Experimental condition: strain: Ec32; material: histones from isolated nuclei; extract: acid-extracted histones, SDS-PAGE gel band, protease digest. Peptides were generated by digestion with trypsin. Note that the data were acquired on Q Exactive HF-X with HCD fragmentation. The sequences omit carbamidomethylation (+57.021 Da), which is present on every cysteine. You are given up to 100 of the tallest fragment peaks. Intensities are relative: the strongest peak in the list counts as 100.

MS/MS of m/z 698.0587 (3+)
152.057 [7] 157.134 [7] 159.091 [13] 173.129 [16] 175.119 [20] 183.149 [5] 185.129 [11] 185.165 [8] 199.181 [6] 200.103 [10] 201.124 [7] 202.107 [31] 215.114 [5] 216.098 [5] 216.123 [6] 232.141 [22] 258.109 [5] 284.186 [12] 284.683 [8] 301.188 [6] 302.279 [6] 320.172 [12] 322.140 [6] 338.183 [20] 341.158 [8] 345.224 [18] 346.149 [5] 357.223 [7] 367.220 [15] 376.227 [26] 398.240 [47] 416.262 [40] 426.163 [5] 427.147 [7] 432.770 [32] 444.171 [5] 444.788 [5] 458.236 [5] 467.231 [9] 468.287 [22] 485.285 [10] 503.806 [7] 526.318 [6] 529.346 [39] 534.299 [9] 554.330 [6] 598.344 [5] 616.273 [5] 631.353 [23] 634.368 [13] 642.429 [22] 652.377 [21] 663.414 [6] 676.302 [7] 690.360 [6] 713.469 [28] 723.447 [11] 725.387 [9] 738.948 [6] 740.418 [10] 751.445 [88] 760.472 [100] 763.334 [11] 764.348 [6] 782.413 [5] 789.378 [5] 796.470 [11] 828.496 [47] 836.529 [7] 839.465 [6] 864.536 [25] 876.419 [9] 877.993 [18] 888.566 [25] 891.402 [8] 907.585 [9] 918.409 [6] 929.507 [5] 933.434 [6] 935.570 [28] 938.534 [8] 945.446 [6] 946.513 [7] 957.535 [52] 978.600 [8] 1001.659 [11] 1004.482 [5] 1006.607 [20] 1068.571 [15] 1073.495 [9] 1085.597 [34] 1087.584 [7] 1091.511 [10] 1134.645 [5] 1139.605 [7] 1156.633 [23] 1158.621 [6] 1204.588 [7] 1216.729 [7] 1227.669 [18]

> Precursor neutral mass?
Applying (m/z − 1.00728) × 3 yields 2091.154 Da.

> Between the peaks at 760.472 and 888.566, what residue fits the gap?
A residue mass of 128.095, that of lysine (K), matches the observed gap of 128.094.

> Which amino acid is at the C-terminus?
The residue is arginine (R).

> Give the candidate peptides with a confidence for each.
  SLHYDFLSQIKPVYLLR, 99%

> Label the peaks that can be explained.
a2 173.129, y1 175.119, b2 201.124, b3-H2O 320.172, b3 338.183, internal YDF 426.163, y7(2+) 444.788, b5 616.273, y15(3+) 631.353, y5 663.414, y12(2+) 738.948, y6 760.472, b6 763.334, y13(2+) 796.470, b7 876.419, y14(2+) 877.993, y7 888.566, b8-H2O 945.446, y15(2+) 946.513, y8 1001.659, b9-H2O 1073.495, b9 1091.511, b10 1204.588, y10 1216.729
Looks chimeric with: SRLPPTVLAAQEDALLALGR, charge 3, m/z 697.74; its peaks: y2 232.141, y3 345.224, b3 357.223, y4 416.262, y5 529.346, y6 642.429, b6 652.377, y7 713.469, b7 751.445, y8 828.496, b9 935.570, y9 957.535, b10 1006.607, y10 1085.597, y11 1156.633, y12 1227.669